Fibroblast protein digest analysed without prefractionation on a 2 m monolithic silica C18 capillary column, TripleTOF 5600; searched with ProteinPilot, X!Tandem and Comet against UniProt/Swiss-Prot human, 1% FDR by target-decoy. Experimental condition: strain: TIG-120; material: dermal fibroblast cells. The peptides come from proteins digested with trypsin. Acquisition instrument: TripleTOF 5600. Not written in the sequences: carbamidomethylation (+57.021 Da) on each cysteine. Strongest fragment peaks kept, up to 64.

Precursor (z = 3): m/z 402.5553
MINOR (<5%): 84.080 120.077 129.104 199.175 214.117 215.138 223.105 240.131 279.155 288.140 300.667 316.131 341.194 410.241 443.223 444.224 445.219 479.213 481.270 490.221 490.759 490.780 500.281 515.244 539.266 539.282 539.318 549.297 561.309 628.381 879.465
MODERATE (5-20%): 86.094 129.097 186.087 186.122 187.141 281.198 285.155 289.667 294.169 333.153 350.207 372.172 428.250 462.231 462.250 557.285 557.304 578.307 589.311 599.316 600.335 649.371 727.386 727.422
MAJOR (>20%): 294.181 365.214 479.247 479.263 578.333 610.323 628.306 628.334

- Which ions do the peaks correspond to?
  {"y4": 479.263, "b6": 628.334, "y5": 578.333, "y3": 365.214, "b6-H2O": 610.323, "y2": 294.181, "y6": 649.371, "y4-NH3": 462.231, "b5": 557.285, "b4": 428.250, "internal-AVN": 285.155, "internal-NAF": 333.153, "b2": 186.122, "b7": 727.386, "internal-NA": 186.087, "b3-H2O": 281.198, "y5²⁺": 289.667, "a6": 600.335, "immonium L/I": 86.094, "immonium K-NH3": 84.080, "internal-VN": 214.117, "b5-H2O": 539.282, "y5-NH3": 561.309, "b4-H2O": 410.241, "y8-H2O²⁺": 445.219, "y4²⁺": 240.131, "b5²⁺": 279.155}

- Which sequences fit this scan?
  GKIEEAVNAFK (99%)